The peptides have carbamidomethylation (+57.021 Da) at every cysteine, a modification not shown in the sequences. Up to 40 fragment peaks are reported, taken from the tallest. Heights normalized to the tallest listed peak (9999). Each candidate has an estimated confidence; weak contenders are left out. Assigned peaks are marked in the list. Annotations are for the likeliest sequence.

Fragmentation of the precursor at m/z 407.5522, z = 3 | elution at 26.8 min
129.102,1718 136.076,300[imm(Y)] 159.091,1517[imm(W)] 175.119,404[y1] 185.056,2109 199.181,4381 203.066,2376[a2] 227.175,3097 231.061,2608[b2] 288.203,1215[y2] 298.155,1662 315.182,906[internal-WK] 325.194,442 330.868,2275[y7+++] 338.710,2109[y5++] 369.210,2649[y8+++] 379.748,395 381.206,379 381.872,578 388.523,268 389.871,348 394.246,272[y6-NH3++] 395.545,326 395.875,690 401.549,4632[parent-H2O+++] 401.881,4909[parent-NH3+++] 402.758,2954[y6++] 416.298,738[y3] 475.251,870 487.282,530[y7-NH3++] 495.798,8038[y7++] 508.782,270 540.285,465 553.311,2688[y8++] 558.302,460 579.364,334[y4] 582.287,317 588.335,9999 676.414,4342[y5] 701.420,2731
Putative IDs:
  DDWKPYKLR, 0.99
Modified residues: none
Formula: C57H85N15O15
Monoisotopic mass: 1219.6350 Da
Precursor error: -0.2 ppm
Share of listed intensity explained: 59%
Bonds covered: 8 of 8
Residues the ladder does not order: none

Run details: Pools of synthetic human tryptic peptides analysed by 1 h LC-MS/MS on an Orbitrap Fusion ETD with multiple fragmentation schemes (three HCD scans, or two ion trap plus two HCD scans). Sample conditions: run type: standard. Fragmented by HCD. The peptides are synthetic standards.